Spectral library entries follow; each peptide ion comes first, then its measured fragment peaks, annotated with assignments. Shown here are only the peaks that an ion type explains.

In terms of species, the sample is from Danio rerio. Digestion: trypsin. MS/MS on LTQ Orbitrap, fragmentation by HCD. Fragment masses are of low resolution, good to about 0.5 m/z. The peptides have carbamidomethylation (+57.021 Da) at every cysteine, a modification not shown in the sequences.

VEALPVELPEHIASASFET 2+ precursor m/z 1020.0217
300.21, 100 <b3>
1626.74, 55 <y15>
229.19, 53 <b2>
1188.51, 36 <y11>
1627.82, 34 <y15 isotope>
413.19, 22 <b4>
385.28, 21 <a4>
231.15, 20 <y2-H2O>
738.26, 17 <b7>
249.15, 15 <y2>
1011.32, 14 <precursor-H2O++>
1529.64, 13 <y14>
1189.52, 13 <y11 isotope>
201.19, 11 <a2>
1214.59, 10 <b11>
814.17, 10 <y15++>
1430.71, 10 <y13>
1412.61, 9 <y13-H2O>
1398.81, 9 <b13>
1301.64, 8 <y12>
Estimated confidence: near certain, 99%

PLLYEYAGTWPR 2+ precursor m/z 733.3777
1142.46, 100 <y9>
211.13, 90 <b2>
1255.57, 84 <y10>
183.21, 65 <a2>
979.40, 59 <y8>
850.41, 46 <y7>
1256.55, 43 <y10 isotope>
1143.43, 39 <y9 isotope>
324.18, 36 <b3>
687.36, 28 <y6>
616.30, 27 <y5 or b5>
1368.68, 19 <y11>
851.37, 18 <y7 isotope>
980.47, 16 <y8 isotope>
459.28, 10 <a4>
1369.67, 10 <y11 isotope>
487.34, 8 <b4>
272.24, 8 <y2>
458.26, 7 <y3>
688.28, 6 <y6 isotope>
724.43, 5 <precursor-H2O++>
157.18, 4 <y1-H2O>
1008.51, 4 <b9>
175.23, 3 <y1>
961.42, 3 <y8-H2O>
1237.56, 3 <y10-H2O>
559.15, 2 <y4>
Estimated confidence: near certain, 99%